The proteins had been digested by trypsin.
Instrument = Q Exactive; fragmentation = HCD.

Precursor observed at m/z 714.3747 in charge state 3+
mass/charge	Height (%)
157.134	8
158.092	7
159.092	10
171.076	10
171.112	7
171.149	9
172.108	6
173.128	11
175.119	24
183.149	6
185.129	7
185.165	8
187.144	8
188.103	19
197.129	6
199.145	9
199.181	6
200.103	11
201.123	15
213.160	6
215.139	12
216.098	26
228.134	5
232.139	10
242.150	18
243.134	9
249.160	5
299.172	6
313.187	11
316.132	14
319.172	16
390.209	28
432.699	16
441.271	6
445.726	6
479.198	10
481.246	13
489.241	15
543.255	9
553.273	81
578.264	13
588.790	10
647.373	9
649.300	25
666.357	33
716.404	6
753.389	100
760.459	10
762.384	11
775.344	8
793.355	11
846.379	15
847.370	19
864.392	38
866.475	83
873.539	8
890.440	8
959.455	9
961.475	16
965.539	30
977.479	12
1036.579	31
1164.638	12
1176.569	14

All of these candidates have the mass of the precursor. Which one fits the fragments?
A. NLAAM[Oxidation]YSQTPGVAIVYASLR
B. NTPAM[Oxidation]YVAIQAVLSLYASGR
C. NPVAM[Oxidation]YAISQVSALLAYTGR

B, peptide NTPAM[Oxidation]YVAIQAVLSLYASGR.

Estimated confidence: 0.98
Fragment ions: y1 175.119, y2 232.139, y3 319.172, y4 390.209, y5 553.273, y6 666.357, y7 753.389, y8 866.475, y9 965.539, y10 1036.579, y11 1164.638, b2 216.098, b7 793.355, b8 864.392, b9 977.479, b11 1176.569, y1-17 158.092, b7-18 775.344, b8-18 846.379, b8-17 847.370, a2 188.103, internal AI-28 157.134, internal VA 171.112, internal QA-28 172.108, internal LS-28 173.128, internal AI 185.129, internal VL-28 185.165, internal QA 200.103, internal LS 201.123, internal VL 213.160, internal IQ 242.150, internal QAV 299.172, internal AIQ 313.187, internal PAM[Oxidation] 316.132, internal PAM[Oxidation]Y 479.198, internal PAM[Oxidation]YV 578.264, internal PAM[Oxidation]YVA 649.300